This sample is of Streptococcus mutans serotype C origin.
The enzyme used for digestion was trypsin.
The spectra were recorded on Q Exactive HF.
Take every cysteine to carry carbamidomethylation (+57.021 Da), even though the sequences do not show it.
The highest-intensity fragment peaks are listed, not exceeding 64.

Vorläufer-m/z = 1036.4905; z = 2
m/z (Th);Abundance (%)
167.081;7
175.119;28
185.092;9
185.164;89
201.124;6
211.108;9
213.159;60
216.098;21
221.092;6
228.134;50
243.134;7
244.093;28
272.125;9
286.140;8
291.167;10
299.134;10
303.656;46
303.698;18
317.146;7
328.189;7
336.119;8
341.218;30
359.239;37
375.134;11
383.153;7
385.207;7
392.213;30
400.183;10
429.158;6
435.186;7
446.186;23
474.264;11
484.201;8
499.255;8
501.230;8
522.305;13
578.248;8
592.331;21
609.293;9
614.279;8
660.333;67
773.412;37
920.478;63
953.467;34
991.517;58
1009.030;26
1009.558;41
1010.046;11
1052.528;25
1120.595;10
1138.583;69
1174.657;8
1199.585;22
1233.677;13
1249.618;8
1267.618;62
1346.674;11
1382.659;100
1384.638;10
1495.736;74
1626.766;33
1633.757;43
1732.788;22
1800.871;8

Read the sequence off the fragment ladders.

The precursor ion at m/z 1036.4905 carries charge 2+, so its neutral mass is 2070.966 Da.

We read the y series from the C-terminus, starting from water plus a proton (19.018):
y1 175.119: +156.101 = R
y3 359.239: +184.120 = a gap that may be A + L/I (this step gives no order)
y4 474.264: +115.025 = D
y? 660.333: +186.069 = a gap that may be W, or A + D, or E + G (this step gives no order)
y? 773.412: +113.079 = L/I
y? 920.478: +147.066 = F
y? 991.517: +71.039 = A
y? 1138.583: +147.066 = F
y? 1267.618: +129.035 = E
y? 1382.659: +115.041 = D
y? 1495.736: +113.077 = L/I
y? 1626.766: +131.030 = M
How far from the last y ion to MH+? 445.21 = an unassigned stretch

Starting from a proton (1.007), the b series reads from the N-terminus:
b? 317.146: +316.139 = a gap that may be C(+57.02) + R (this step gives no order)
b? 446.186: +129.040 = E

So far the sequence reads [316.139 Da]EMLDEFAFL[186.069 Da]D[184.120 Da]R, with masses in place of the unread parts. L stands for leucine or isoleucine, which have the same mass.

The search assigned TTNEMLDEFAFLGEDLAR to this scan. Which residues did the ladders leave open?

316.139 Da is TTN, whose residues add up to 316.138.
186.069 Da is GE, whose residues add up to 186.064.
184.120 Da is LA, whose residues add up to 184.121.
Calculated mass 2070.957 Da; observed 2070.966 Da.

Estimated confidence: secure
Peak assignments: 1382.659 y(12), 1495.736 y(13), 1138.583 y(10), 660.333 y(6), 920.478 y(8), 1267.618 y(11), 991.517 y(9), 359.239 y(3), 773.412 y(7), 1626.766 y(14), 244.093 NE internal, 175.119 y(1), 446.186 b(4), 216.098 TN internal, 375.134 NEM internal, 474.264 y(4), 299.134 b(3)-H2O, 185.092 b(2)-H2O, 1249.618 y(11)-H2O, 317.146 b(3), 429.158 b(4)-NH3